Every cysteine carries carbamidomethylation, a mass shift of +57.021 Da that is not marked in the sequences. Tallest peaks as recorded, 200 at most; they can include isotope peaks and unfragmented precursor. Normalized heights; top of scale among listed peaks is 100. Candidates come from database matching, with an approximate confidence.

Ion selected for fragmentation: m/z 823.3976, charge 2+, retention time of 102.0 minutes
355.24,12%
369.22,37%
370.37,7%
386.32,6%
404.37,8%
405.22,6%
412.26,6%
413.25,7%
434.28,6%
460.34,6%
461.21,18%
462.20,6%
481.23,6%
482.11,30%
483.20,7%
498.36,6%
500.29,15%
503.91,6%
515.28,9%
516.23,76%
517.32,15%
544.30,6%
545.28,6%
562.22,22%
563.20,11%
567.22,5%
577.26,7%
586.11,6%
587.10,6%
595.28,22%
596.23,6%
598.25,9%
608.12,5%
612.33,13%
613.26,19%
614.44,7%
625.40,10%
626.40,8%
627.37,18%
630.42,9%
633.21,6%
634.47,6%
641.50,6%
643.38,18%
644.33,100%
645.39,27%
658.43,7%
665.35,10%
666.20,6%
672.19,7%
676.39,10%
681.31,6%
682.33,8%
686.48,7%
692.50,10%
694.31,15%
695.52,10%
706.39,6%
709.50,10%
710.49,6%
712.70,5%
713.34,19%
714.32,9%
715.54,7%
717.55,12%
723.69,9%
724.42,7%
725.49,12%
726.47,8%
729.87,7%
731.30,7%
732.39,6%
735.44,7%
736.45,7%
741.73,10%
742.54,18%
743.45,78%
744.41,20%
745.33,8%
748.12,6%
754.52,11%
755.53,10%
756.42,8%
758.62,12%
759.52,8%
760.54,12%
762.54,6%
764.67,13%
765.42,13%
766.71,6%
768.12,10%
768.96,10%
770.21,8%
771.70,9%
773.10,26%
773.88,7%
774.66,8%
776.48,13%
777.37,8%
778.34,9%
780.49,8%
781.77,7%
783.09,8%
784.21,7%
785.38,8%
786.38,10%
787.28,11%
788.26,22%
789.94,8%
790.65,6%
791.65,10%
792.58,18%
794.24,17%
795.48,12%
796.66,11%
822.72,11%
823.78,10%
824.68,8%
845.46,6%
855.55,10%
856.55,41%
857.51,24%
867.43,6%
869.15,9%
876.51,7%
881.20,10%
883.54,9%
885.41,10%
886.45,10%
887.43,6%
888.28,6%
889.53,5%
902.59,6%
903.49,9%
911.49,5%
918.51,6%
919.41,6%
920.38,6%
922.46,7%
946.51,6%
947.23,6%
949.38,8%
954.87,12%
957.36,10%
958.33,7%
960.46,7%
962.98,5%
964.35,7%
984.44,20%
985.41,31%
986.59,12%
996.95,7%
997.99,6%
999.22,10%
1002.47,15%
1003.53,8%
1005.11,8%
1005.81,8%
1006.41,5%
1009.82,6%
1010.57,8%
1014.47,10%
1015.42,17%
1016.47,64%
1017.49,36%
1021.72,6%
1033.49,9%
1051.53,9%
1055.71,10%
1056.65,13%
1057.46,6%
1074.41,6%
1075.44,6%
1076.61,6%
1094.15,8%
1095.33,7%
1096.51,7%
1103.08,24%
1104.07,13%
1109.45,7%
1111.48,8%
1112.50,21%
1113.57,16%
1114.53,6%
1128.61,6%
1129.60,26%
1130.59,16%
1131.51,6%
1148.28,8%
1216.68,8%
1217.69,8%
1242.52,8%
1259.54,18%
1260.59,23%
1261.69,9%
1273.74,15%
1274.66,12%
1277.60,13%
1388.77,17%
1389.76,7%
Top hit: QEDGSLCLVQFPSR(+10.01)
Reliability: firm
Modified residues: a heavy SILAC label on R14
Elemental formula: C63[13C]6H110N16[15N]4O24S
Theoretical neutral mass: 1644.7805 Da
Precursor error: +0.1 ppm
Bonds covered: 10 of 13
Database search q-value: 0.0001
Protein match: Signal recognition particle 19 kDa protein (SRP19, P09132)
Location: 88-101
Measured neutral mass: 1644.781 Da
Residues the ladder does not order: Q1-E2, P12-R14
Fragment annotation: y3 = 369.22; y4 = 516.23; y5 = 644.33; y6 = 743.45; y7 = 856.55; y8 = 1016.47; y9 = 1129.60; y10 = 1216.68; y11 = 1273.74; y12 = 1388.77; b6 = 630.42; b9 = 1002.47; b11 = 1277.60; b6-H2O = 612.33; b6-NH3 = 613.26; b8-H2O = 885.41; b9-H2O = 984.44; b9-NH3 = 985.41; b10-H2O = 1112.50; b11-H2O = 1259.54; b11-NH3 = 1260.59; y3 iso1 = 370.37; b6-NH3 iso1 = 614.44; y5 iso1 = 645.39; y6 iso1 = 744.41; y7 iso1 = 857.51; b9-NH3 iso1 = 986.59; b9 iso1 = 1003.53; y8 iso1 = 1017.49; b10-H2O iso1 = 1113.57; b11-NH3 iso1 = 1261.69; y11 iso1 = 1274.66; y12 iso1 = 1389.76

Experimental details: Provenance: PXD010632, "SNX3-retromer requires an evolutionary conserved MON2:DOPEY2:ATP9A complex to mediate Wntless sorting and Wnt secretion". Sampled organism(s): Homo sapiens. The study identifies interaction partners of the retromer-associated sorting nexin SNX3 in human cells to understand how SNX3-retromer sorts the Wnt chaperone Wntless. GFP, GFP-SNX3 and GFP-SNX12 expressing RPE-1 cells were SILAC-labelled, immunoisolated with GFP traps, pooled and analysed together in one multiplexed LC-MS/MS dataset. The peptides result from digestion with trypsin. The spectra come from LTQ Orbitrap Velos, and fragmentation was by CID. Fragment masses are of low resolution, good to about 0.5 m/z.